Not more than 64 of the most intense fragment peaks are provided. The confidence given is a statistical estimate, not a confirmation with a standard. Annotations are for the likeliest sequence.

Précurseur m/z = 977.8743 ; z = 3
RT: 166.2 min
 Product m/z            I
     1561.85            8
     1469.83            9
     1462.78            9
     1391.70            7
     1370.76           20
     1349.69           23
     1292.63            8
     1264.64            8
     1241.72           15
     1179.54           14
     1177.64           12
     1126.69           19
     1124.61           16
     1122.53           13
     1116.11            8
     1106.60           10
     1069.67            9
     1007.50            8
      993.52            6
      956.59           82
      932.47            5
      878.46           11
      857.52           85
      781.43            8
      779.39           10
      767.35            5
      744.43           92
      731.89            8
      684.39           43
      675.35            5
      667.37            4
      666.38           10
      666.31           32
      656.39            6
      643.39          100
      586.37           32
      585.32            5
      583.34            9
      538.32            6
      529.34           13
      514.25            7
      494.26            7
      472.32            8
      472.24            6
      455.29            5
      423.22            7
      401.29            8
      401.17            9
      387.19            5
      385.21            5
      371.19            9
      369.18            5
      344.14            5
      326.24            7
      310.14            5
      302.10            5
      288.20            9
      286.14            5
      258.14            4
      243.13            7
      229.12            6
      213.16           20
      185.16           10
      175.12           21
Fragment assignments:
175.12,y1
288.20,y2
401.29,y3
472.32,y4
529.34,y5
586.37,y6
643.39,y7
744.43,y8
857.52,y9
956.59,y10
1069.67,y11
1126.69,y12
1241.72,y13
1370.76,y14
1469.83,y15
1124.61,y23 2+
213.16,b2
326.24,b3
455.29,b4
583.34,b5
684.39,b6
993.52,b9
1106.60,b10
1177.64,b11
1349.69,b13
1462.78,b14
1561.85,b15
1116.11,y23-NH3 2+
666.38,b6-H2O
185.16,a2
656.39,a6
229.12,internal-DL
243.13,internal-LE
286.14,internal-GDI
302.10,internal-EN[Deamidated]G
310.14,internal-PPD
344.14,internal-VEN[Deamidated]
371.19,internal-LEQ
385.21,internal-GDIV
401.17,internal-VEN[Deamidated]G
423.22,internal-PPDL
472.24,internal-LEQT
494.26,internal-PPDLA
Best hit: LVLEQTPPDLAGDIVEN[Deamidated]GIVLTGGGALIR (0.99)
PTMs: deamidation on N17 | Calculated monoisotopic mass: 2930.5965 Da | Explained intensity: 82% | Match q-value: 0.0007 | Measured neutral mass: 2930.601 Da | Residues whose order the peaks leave open: L1-V2, P7-D9, G12-D13

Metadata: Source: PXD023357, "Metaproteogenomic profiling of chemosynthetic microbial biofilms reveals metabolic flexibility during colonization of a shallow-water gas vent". Recorded for this sample: organism: microbial mat metagenome (Epsilon- and Gammaproteobacteria); material: filamentous microbial biofilm; setting: shallow-water marine gas vent, about 3 m depth; extract: total protein, Laemmli buffer and urea, in-gel trypsin digest; method: label-free nanoLC-MS/MS, C18, Q Exactive HF, data-dependent acquisition. The peptides result from digestion with trypsin.